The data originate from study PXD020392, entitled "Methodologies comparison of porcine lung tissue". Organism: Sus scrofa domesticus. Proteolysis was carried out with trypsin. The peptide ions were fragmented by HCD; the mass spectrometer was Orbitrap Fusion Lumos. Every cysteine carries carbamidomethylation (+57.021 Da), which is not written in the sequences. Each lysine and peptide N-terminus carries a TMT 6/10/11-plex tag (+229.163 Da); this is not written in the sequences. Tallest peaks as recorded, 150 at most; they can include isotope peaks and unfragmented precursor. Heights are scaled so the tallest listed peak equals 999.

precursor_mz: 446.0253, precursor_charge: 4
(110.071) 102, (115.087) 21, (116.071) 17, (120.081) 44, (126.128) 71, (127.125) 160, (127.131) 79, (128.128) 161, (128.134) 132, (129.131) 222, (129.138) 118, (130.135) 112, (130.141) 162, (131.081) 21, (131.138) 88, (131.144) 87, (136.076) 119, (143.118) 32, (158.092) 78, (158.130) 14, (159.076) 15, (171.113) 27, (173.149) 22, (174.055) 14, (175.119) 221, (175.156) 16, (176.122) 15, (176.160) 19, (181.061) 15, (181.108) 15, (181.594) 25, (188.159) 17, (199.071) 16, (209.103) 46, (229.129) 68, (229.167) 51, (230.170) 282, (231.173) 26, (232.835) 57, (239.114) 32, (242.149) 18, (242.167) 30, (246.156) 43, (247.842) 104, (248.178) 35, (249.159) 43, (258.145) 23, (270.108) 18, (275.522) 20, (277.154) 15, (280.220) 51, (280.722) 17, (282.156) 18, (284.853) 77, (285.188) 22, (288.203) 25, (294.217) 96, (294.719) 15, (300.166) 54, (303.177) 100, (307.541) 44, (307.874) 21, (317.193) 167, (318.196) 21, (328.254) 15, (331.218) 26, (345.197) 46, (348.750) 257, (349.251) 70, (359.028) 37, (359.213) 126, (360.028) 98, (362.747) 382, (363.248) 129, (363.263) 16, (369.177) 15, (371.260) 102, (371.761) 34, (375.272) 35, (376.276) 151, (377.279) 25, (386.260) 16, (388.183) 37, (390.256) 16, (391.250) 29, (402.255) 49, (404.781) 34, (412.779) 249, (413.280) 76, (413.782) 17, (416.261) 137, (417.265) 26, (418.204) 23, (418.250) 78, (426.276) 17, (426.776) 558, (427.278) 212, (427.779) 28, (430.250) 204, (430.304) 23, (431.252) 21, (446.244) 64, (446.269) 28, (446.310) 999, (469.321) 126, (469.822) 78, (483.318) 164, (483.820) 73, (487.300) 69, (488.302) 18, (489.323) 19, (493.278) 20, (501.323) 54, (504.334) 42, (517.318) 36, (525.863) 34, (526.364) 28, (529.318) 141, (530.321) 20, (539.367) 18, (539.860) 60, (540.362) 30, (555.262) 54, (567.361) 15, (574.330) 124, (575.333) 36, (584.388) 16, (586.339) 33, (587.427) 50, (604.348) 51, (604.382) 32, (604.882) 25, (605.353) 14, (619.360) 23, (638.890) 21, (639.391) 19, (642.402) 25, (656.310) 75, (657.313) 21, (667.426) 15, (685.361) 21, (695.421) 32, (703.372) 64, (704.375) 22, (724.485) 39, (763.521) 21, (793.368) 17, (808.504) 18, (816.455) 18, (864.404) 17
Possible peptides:
1. KHQLLESAVAAR, 0.99
Modified residues: only the fixed ones | Elemental formula: C73[13C]8H139N21[15N]2O21 | Mass error: -0.2 ppm | Observed mass: 1780.072 Da | Residues the ladder does not order: none
Fragment assignments:
110.071 → immonium H
126.128 → reporter ion
127.125 → reporter ion
127.131 → reporter ion
128.128 → reporter ion
128.134 → reporter ion
129.131 → reporter ion
129.138 → reporter ion
130.135 → reporter ion
130.141 → reporter ion
131.081 → int(SA-CO)
131.138 → reporter ion
131.144 → reporter ion
143.118 → int(AV-CO)
158.092 → y1-NH3
159.076 → int(SA)
171.113 → int(AV)
175.119 → y1
176.122 → y1 isotope
229.129 → y2-NH3
230.170 → whole tag
231.173 → whole tag isotope
242.149 → int(QL)
242.167 → b2^3
246.156 → y2
258.145 → int(SAV)
284.853 → b3^3
285.188 → b3^3 isotope
294.217 → b1^2
294.719 → b1^2 isotope
300.166 → y3-NH3
317.193 → y3
318.196 → y3 isotope
362.747 → b2^2
363.248 → b2^2 isotope
416.261 → y4
417.265 → y4 isotope
426.776 → b3^2
427.278 → b3^2 isotope
427.779 → b3^2 2nd isotope
483.318 → b4^2
483.820 → b4^2 isotope
487.300 → y5
488.302 → y5 isotope
539.860 → b5^2
540.362 → b5^2 isotope
574.330 → y6
575.333 → y6 isotope
587.427 → b1
604.382 → b6^2
604.882 → b6^2 isotope
638.890 → b7-H2O^2
639.391 → b7-H2O^2 isotope
685.361 → y7-H2O
703.372 → y7
704.375 → y7 isotope
724.485 → b2
816.455 → y8